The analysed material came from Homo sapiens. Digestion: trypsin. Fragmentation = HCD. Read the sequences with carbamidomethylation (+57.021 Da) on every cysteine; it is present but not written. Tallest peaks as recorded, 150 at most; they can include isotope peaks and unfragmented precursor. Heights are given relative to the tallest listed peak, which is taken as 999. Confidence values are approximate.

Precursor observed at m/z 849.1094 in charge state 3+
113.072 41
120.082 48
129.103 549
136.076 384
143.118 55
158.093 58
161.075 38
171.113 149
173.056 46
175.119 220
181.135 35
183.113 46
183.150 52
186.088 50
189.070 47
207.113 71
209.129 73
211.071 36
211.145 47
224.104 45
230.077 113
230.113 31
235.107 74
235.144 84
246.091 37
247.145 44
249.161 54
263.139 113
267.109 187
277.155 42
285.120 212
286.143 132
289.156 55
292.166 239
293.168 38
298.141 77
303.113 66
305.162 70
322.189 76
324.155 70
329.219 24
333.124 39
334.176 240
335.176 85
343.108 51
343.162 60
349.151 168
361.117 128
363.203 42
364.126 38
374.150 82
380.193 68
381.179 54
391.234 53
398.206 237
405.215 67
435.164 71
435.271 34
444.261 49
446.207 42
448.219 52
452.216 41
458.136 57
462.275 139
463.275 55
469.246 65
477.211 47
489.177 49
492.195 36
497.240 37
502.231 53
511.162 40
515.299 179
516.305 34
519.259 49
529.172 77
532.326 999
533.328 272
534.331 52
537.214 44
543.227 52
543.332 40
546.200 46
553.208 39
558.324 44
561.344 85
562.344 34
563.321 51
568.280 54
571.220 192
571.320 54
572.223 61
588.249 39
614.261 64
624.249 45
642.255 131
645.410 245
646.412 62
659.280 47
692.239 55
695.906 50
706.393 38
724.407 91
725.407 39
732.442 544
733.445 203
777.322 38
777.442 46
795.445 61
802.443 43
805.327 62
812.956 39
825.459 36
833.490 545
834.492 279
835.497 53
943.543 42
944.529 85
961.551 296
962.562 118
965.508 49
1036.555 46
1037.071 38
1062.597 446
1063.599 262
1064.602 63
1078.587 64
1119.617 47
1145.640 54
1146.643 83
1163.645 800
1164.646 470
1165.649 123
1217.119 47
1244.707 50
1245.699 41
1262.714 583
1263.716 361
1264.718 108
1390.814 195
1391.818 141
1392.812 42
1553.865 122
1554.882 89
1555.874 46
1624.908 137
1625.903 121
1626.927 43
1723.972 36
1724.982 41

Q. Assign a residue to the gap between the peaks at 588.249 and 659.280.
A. Measured gap 71.031 versus residue mass 71.037: a match to alanine (A).

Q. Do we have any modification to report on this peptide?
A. No reportable modification.

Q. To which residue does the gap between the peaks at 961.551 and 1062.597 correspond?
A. With a residue mass of 101.048, threonine (T) matches the gap of 101.046.

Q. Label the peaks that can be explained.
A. y4 at 532.33, y10 at 1163.65, y11 at 1262.71, y7 at 833.49, y6 at 732.44, y10 isotope at 1164.65, y9 at 1062.60, imm(Y) at 136.08, y11 isotope at 1263.72, y8 at 961.55, y7 isotope at 834.49, y4 isotope at 533.33, y9 isotope at 1063.60, y5 at 645.41, internal AYV at 334.18, internal YK at 292.17, y1 at 175.12, y6 isotope at 733.45, y12 at 1390.81, b6-NH3 at 571.22, y4-NH3 at 515.30, internal NAY at 349.15, b2 at 171.11, y12 isotope at 1391.82, internal VAYK at 462.28, y14 at 1624.91, b3 at 286.14, b7-NH3 at 642.26, internal GDGM at 361.12, y10 2nd isotope at 1165.65, y13 at 1553.87, y14 isotope at 1625.90, y8 isotope at 962.56, internal YV at 263.14, internal GDG at 230.08, y11 2nd isotope at 1264.72, y8-NH3 at 944.53, internal AYV isotope at 335.18, internal YV-CO at 235.14, internal GMNA at 374.15, y2 at 322.19, internal AY at 235.11, internal AY-CO at 207.11, y2-NH3 at 305.16, internal AYVA at 405.22, internal GMN at 303.11, y9 2nd isotope at 1064.60, b8-NH3 at 805.33, y5 isotope at 646.41, b6-NH3 isotope at 572.22, b4 at 343.16, y1-NH3 at 158.09, a2 at 143.12, internal VAYK isotope at 463.28, y10-H2O at 1145.64, internal YKV at 391.23, y7 2nd isotope at 835.50, internal NAYV at 448.22, internal LP-CO at 183.15, y4 2nd isotope at 534.33, internal NA at 186.09, y12++ at 695.91, y11-H2O at 1244.71, imm(F) at 120.08, b7 at 659.28, internal GM at 189.07, internal LP at 211.15, y13++ at 777.44, internal GD at 173.06, internal AYK at 363.20, y8-H2O at 943.54, y12 2nd isotope at 1392.81, y15 isotope at 1724.98, y14++ at 812.96, b6 at 588.25, internal GM-CO at 161.08, internal YK isotope at 293.17, internal MN at 246.09, internal YVAY at 497.24, y15 at 1723.97, y3 at 435.27, y4-NH3 isotope at 516.31, internal TQ at 230.11, internal KVT at 329.22

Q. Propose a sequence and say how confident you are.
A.
1. IGDGMNAYVAYKVTTQTSLPLFR - 99%

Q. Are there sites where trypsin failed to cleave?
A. Yes; the enzyme missed 1, after K12.

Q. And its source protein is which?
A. Sorting nexin-1 (SNX1, Q13596), residues 155 to 177.